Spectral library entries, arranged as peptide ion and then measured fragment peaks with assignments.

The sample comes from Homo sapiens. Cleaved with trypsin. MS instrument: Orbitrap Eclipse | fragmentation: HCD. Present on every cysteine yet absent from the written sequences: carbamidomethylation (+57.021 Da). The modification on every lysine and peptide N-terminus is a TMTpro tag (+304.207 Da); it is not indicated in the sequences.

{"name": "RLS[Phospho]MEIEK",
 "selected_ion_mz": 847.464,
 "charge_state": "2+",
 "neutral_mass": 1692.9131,
 "mass": [181.614, 230.169, 233.179, 305.213, 388.287, 419.293, 444.288, 451.319, 461.314, 546.403, 574.398, 580.361, 591.425, 643.419, 693.445, 746.465, 774.460, 777.462, 784.476, 789.468, 789.960, 798.473, 807.478, 822.486, 875.506, 903.501, 921.511, 953.527, 1016.585, 1022.547, 1117.630, 1135.635, 1145.626, 1162.650, 1163.637, 1180.663, 1181.650, 1291.731, 1363.766, 1366.775, 1417.781, 1420.791, 1421.792, 1422.796, 1423.798, 1433.812, 1434.804, 1435.802, 1438.813, 1439.816, 1440.820, 1452.813, 1456.823, 1457.827, 1458.831, 1462.803, 1463.797, 1467.811, 1468.814],
 "intensity": [2, 3, 1, 3, 2, 2, 1, 5, 5, 2, 1, 3, 2, 7, 2, 1, 2, 2, 4, 5, 9, 100, 28, 1, 1, 3, 1, 2, 1, 1, 2, 3, 5, 1, 9, 3, 1, 1, 1, 3, 3, 1, 2, 3, 4, 3, 11, 12, 7, 9, 18, 2, 1, 2, 4, 1, 2, 2, 2],
 "annotation": ["", "", "", "tag ion", "", "", "", "y1", "b1", "a2", "b2", "y2", "", "b3-H3PO4", "y3", "", "b4-H3PO4", "", "", "", "", "precursor-H3PO4²⁺", "", "y4", "", "b5-H3PO4", "", "y5", "b6-H3PO4", "y6-H3PO4", "", "y7-H3PO4", "b7-H3PO4", "", "", "", "", "", "", "", "", "", "", "", "", "", "", "", "", "", "", "", "", "", "", "", "", "", ""]}
Match probability: 99%

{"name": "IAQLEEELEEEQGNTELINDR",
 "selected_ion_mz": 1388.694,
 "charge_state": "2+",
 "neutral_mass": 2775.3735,
 "mass": [138.054, 158.092, 168.065, 175.118, 181.615, 186.075, 197.044, 197.128, 200.102, 204.086, 215.138, 230.076, 230.169, 231.097, 233.179, 241.081, 243.133, 255.107, 259.091, 273.118, 274.091, 304.229, 305.213, 344.181, 354.164, 366.139, 370.122, 372.175, 384.150, 387.161, 388.133, 390.302, 404.187, 418.297, 461.339, 483.208, 489.334, 495.182, 506.361, 517.271, 589.397, 617.392, 630.355, 702.482, 730.476, 759.397, 859.519, 860.445, 957.461, 974.487, 988.559, 1031.507, 1117.600, 1143.540, 1159.564, 1288.609, 1289.611, 1359.727, 1400.633, 1417.651, 1418.650, 1547.698, 1659.779, 1660.779],
 "intensity": [49, 7, 12, 59, 72, 8, 5, 5, 9, 19, 6, 6, 13, 8, 6, 10, 9, 7, 14, 10, 5, 8, 52, 5, 6, 9, 6, 7, 9, 12, 6, 63, 19, 100, 6, 7, 55, 7, 8, 13, 10, 57, 28, 5, 24, 8, 20, 8, 9, 6, 14, 16, 22, 7, 13, 12, 13, 8, 6, 10, 11, 6, 7, 9],
 "annotation": ["", "y1-NH3", "", "y1", "", "", "", "", "internal AQ", "", "internal LE-CO", "internal ND", "", "internal TE", "", "internal EE-H2O", "internal LE", "", "internal EE", "y2-NH3", "", "", "tag ion", "internal TEL", "internal LEE-H2O", "", "internal EEE-H2O", "internal LEE", "", "y3-NH3", "internal EEE", "a1", "y3", "b1", "a2", "", "b2", "", "", "y4", "a3", "b3", "y5", "a4", "b4", "y6", "b5", "y7", "y8-NH3", "y8", "b6", "y9", "b7", "", "y10", "y11", "y11 isotope", "b9", "y12-NH3", "y12", "y12 isotope", "", "y14", "y14 isotope"]}
Match probability: 99%

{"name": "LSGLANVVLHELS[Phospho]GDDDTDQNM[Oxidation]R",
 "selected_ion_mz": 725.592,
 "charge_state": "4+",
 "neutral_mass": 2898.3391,
 "mass": [110.071, 120.080, 175.118, 181.614, 186.087, 186.123, 199.071, 214.118, 217.081, 223.154, 234.123, 239.113, 251.150, 258.155, 267.108, 305.214, 313.186, 322.154, 338.221, 350.218, 362.181, 372.198, 373.740, 380.192, 390.303, 418.298, 430.761, 436.196, 451.319, 479.260, 480.295, 483.230, 487.320, 500.257, 505.330, 544.341, 547.228, 562.352, 564.255, 615.283, 621.261, 647.441, 654.901, 675.435, 679.281, 716.331, 719.422, 719.924, 736.289, 746.473, 780.329, 784.325, 831.358, 851.315, 860.515, 897.001, 946.384, 954.514, 959.583, 1012.028, 1058.651, 1063.467, 1171.734, 1300.538],
 "intensity": [20, 6, 13, 11, 11, 10, 5, 7, 6, 4, 5, 5, 13, 6, 14, 8, 6, 6, 6, 11, 5, 16, 9, 15, 6, 20, 7, 16, 9, 7, 19, 16, 4, 33, 13, 7, 10, 100, 23, 33, 6, 18, 5, 73, 22, 20, 9, 12, 6, 38, 10, 5, 11, 5, 44, 5, 8, 7, 11, 10, 10, 4, 10, 6],
 "annotation": ["H immonium", "", "y1", "", "internal AN", "internal NV-CO", "internal DT-H2O", "internal NV", "internal DT", "internal LH-CO", "", "internal HE-CO", "internal LH", "y2-CH4SO", "internal HE", "tag ion", "internal NVV", "y2", "", "internal VLH", "internal LHE-H2O", "y3-CH4SO", "", "internal LHE", "a1", "b1", "", "y3", "", "internal VLHE", "", "", "b2-H2O", "y4-CH4SO", "b2", "b3-H2O", "y4-NH3", "b3", "y4", "y5-CH4SO", "", "a4", "b10²⁺", "b4", "y5", "y6-CH4SO", "b11²⁺", "b11²⁺ isotope", "", "b5", "y6", "", "y7-CH4SO", "", "b6", "", "y8-CH4SO", "", "b7", "", "b8", "", "b9", ""]}
Match probability: 95%